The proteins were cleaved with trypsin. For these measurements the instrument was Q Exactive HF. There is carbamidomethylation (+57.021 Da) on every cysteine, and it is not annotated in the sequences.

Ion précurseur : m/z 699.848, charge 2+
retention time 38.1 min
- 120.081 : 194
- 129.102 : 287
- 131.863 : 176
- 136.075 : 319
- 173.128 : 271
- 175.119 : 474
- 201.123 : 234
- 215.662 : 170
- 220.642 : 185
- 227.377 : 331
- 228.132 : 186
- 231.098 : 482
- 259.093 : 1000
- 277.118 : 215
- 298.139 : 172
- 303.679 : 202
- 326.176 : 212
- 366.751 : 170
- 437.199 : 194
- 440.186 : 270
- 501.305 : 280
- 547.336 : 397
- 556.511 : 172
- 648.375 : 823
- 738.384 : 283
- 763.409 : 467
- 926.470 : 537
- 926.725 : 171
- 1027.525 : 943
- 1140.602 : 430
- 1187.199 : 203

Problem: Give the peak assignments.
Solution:
- 175.119: y1 +R
- 547.336: y4 +PFK
- 648.375: y5 +T
- 763.409: y6 +D
- 926.470: y7 +Y
- 1027.525: y8 +T
- 1140.602: y9 +I
- 259.093: b2 +EE
- 231.098: a2
- 120.081: immonium F
- 136.075: immonium Y

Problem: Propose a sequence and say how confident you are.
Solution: EEITYDTPFKR, 0.99

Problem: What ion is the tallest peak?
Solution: Peak at m/z 259.093, assigned b2: the first 2 residues (EE), charge 1+.

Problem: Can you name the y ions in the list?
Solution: y1, y4, y5, y6, y7, y8 and y9.

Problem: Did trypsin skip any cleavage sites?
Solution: Missed after K10; count 1.